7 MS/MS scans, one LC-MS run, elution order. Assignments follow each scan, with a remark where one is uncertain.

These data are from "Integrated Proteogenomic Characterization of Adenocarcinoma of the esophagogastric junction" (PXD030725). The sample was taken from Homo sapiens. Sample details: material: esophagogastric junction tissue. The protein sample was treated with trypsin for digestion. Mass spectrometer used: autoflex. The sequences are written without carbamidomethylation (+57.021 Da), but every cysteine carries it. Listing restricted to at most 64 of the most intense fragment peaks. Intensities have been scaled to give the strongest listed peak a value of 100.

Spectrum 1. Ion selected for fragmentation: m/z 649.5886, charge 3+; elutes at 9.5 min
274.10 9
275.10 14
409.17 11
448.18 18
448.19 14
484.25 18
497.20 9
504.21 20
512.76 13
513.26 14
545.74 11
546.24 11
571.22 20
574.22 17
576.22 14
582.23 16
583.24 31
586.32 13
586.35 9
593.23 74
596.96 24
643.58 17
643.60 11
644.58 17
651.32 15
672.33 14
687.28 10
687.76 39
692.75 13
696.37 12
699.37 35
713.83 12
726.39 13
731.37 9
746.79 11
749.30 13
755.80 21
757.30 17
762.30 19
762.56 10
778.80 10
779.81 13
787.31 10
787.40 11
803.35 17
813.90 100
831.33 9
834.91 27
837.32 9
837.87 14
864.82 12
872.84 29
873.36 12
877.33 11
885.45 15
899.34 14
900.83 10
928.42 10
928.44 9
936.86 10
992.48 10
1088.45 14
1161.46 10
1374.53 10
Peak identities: {"762.30": "y6", "877.33": "y7", "1161.46": "y9", "687.28": "y11++", "755.80": "y12++", "837.32": "y13++", "872.84": "y14++", "582.23": "y14+++", "274.10": "b3", "574.22": "b5", "593.23": "b10++", "900.83": "b15++", "746.79": "y12-H2O++", "643.58": "prec-H2O+++"}
Peptide: SDAYHPDHFN(+0.98)CTHCGK
Assignment confidence: 99%
Mods: deamidation on N10
Precursor neutral mass: 1945.744 Da

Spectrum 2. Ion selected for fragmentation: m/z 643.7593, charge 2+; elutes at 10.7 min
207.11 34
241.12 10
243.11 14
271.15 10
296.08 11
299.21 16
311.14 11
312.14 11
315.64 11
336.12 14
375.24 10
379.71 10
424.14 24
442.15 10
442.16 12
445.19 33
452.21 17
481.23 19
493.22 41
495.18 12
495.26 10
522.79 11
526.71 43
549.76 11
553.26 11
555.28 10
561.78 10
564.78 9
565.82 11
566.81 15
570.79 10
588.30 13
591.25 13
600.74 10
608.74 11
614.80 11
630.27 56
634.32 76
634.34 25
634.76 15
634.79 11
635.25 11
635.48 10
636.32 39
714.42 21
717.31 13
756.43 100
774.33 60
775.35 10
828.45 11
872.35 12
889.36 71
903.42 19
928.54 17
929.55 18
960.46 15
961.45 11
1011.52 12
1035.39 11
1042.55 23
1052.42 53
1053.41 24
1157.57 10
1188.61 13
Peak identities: {"493.22": "y4", "630.27": "y5", "315.64": "y5++", "717.31": "y6", "774.33": "y7", "889.36": "y8", "445.19": "y8++", "1052.42": "y9", "526.71": "y9++", "1035.39": "y9-NH3", "591.25": "y10-H2O++", "207.11": "a2", "634.76": "prec-H2O++", "635.25": "prec-NH3++", "336.12": "internal YDG"}
Peptide: SFYDGSHSCAR
Assignment confidence: 99%
Mods: only the fixed ones
Precursor neutral mass: 1285.504 Da

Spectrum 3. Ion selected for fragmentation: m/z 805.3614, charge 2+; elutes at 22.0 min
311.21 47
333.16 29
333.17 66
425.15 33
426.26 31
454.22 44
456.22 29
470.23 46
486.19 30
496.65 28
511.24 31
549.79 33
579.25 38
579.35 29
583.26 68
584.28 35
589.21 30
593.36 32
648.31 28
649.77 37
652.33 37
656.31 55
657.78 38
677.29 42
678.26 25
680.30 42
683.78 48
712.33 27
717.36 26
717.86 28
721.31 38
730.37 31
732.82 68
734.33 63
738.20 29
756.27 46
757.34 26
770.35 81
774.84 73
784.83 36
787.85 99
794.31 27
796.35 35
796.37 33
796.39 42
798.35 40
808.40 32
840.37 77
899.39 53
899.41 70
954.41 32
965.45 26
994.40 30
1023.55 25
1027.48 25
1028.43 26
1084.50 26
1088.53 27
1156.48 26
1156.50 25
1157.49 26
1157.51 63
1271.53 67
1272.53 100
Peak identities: {"333.17": "y3", "470.23": "y4", "656.31": "y5", "770.35": "y6", "899.39": "y7", "1156.50": "y9", "1271.53": "y10", "721.31": "y12++", "454.22": "b5", "583.26": "b6", "840.37": "b8", "954.41": "b9", "796.37": "prec-H2O++", "1272.53": "y10 isotope"}
Peptide: (+26.02)-AAGIDEQENWHEGK
Assignment confidence: 80%
Precursor neutral mass: 1608.708 Da

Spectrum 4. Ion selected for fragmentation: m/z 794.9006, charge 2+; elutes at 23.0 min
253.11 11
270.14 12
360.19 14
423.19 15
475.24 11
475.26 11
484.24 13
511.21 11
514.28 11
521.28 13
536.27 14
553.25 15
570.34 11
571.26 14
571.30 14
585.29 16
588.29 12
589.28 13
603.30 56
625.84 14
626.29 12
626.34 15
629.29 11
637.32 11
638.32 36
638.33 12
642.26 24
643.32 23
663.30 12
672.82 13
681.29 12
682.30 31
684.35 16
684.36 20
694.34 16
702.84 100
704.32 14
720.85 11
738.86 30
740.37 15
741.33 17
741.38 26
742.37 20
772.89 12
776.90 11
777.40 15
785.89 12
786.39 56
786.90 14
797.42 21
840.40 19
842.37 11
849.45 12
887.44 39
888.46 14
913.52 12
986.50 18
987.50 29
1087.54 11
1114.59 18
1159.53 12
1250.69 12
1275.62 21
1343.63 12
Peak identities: {"475.26": "y4", "740.37": "y6", "887.44": "y7", "1087.54": "y9", "1275.62": "y11", "638.32": "y11++", "702.84": "y12++", "603.30": "b6", "849.45": "b8", "986.50": "b9", "1343.63": "b12", "484.24": "b5-H2O", "585.29": "b6-H2O", "684.36": "b7-H2O", "663.30": "b12-H2O++", "785.89": "prec-H2O++", "786.39": "prec-NH3++"}
Peptide: LAETSTVFHQNDVK
Assignment confidence: 99%
Mods: none
Precursor neutral mass: 1587.787 Da

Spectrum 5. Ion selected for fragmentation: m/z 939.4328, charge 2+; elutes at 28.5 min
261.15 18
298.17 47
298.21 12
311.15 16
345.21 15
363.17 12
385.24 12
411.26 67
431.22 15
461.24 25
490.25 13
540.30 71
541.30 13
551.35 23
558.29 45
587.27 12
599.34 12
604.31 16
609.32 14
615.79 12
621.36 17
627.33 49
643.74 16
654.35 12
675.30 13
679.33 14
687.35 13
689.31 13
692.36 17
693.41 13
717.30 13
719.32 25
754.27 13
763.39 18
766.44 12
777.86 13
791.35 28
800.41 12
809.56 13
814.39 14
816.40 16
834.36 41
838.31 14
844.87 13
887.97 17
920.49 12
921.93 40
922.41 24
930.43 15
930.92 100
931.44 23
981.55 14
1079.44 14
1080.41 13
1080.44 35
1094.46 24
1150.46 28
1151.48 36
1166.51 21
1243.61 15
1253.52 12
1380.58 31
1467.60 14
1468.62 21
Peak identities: {"604.31": "y5", "719.32": "y6", "834.36": "y7", "1079.44": "y9", "1150.46": "y10", "1467.60": "y13", "298.17": "b3", "411.26": "b4", "540.30": "b5", "627.33": "b6", "587.27": "y5-NH3", "609.32": "b6-H2O", "599.34": "a6", "930.43": "prec-H2O++", "930.92": "prec-NH3++", "1151.48": "y10 isotope"}
Peptide: SPLIESTANMDN(+0.98)NQSQK
Assignment confidence: 65%
Next best: SPLIESTANMDNN(+0.98)QSQK, 25%
Precursor neutral mass: 1876.851 Da

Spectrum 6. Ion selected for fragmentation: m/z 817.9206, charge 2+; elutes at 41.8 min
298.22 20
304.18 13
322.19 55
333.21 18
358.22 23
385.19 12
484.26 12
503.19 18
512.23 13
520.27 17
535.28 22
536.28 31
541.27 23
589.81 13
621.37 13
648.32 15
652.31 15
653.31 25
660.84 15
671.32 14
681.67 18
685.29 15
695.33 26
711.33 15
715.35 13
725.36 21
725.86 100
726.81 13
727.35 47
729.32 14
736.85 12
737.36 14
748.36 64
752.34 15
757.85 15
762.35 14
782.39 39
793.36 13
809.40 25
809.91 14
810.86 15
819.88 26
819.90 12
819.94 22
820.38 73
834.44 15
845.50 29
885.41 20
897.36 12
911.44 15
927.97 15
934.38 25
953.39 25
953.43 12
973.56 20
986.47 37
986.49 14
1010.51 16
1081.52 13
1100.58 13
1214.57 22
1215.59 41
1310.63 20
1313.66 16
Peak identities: {"333.21": "y3", "748.36": "y6", "885.41": "y7", "986.47": "y8", "1214.57": "y10", "1313.66": "y11", "725.86": "y12++", "782.39": "y13++", "322.19": "b3", "536.28": "b5", "695.33": "b12++", "541.27": "y9-H2O++", "648.32": "y11-H2O++", "304.18": "b3-H2O", "809.40": "prec-NH3++", "503.19": "internal WNDS"}
Peptide: ALHVDITHWNDSVK
Assignment confidence: 99%
Mods: none
Precursor neutral mass: 1633.827 Da

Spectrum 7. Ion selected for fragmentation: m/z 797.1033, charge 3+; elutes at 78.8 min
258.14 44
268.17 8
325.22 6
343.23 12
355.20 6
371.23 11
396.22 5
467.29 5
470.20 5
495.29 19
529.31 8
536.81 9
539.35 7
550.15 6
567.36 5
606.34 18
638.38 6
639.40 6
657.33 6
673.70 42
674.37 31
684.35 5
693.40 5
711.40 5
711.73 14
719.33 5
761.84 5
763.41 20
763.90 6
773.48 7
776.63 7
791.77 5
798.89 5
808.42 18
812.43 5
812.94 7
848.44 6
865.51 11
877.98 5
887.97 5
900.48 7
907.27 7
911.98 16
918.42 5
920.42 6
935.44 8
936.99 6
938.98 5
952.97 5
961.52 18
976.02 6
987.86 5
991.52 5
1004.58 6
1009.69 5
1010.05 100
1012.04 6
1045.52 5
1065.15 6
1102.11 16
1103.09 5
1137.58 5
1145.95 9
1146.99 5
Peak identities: {"773.48": "y7", "529.31": "y9++", "606.34": "y11++", "812.43": "y15++", "911.98": "y17++", "961.52": "y18++", "1010.05": "y19++", "1102.11": "y21++", "258.14": "b3", "371.23": "b4", "567.36": "b6", "638.38": "b7", "865.51": "b9", "343.23": "a4", "539.35": "a6", "268.17": "internal PVA", "396.22": "internal PVAQ", "495.29": "internal PVAQV"}
Peptide: SVALPVAQVPTDPGHFSVLLDVK
Assignment confidence: 99%
Mods: none
Precursor neutral mass: 2388.288 Da